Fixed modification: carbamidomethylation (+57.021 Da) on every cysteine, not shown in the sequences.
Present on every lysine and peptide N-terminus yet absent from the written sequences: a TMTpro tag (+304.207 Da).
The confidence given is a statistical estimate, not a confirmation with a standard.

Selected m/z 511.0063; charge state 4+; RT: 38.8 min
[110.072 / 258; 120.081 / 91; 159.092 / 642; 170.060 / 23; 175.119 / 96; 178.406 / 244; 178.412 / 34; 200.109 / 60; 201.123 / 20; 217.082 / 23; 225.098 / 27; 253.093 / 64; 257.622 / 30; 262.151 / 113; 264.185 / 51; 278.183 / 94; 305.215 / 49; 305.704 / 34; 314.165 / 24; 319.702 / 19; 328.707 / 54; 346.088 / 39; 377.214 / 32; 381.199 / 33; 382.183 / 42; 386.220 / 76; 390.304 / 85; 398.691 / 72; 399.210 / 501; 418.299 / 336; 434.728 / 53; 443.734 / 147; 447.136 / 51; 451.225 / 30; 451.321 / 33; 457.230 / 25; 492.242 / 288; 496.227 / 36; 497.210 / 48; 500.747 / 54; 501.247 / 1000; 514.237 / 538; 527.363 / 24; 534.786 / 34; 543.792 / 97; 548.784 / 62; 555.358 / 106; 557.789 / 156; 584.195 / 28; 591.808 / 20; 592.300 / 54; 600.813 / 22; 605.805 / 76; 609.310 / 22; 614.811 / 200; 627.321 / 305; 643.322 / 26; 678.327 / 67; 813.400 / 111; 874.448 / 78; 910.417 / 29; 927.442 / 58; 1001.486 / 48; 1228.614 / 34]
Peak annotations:
175.12,y1
262.15,y2
399.21,y3
200.11,y3^2+
514.24,y4
257.62,y4^2+
627.32,y5
314.17,y5^2+
813.40,y6
927.44,y7
496.23,y12^3+
418.30,b1
555.36,b2
278.18,b2^2+
328.71,b3^2+
386.22,b4^2+
443.73,b5^2+
1001.49,b6
501.25,b6^2+
557.79,b7^2+
1228.61,b8
614.81,b8^2+
381.20,y3-H2O
382.18,y3-NH3
497.21,y4-NH3
609.31,y5-H2O
398.69,y6-NH3^2+
910.42,y7-NH3
319.70,b3-H2O^2+
377.21,b4-H2O^2+
434.73,b5-H2O^2+
492.24,b6-H2O^2+
548.78,b7-H2O^2+
605.81,b8-H2O^2+
390.30,a1
527.36,a2
217.08,int(TD)
225.10,int(HS)
253.09,int(DH)
346.09,int(DDD)
447.14,int(TDDD)
110.07,Imm-H
159.09,Imm-W
305.22,intact tag
Possible sequences:
#1 LHTDDDLNWLDHSR (prob. 99%)
Modified residues: only the fixed ones | Chemical formula: C82[13C]7H134N24[15N]2O29 | Theoretical neutral mass: 2039.9986 Da | Precursor mass error: -1.2 ppm | Matched intensity: 85% | Backbone bonds with an ion: 13 of 13 | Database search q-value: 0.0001 | From protein: Talin-2 (TLN2, Q9Y4G6) | Position in protein: 167-180 | Protein's organism: Homo sapiens | Residues whose order the peaks leave open: none

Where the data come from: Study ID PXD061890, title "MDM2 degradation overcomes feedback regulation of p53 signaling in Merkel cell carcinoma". Material from Homo sapiens was analysed. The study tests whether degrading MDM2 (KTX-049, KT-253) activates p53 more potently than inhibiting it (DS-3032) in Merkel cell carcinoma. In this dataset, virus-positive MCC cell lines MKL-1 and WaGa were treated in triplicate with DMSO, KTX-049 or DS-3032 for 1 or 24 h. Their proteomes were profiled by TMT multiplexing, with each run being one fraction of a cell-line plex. The proteins had been digested by trypsin. Instrument used: Orbitrap Fusion Lumos. Fragmentation used: HCD.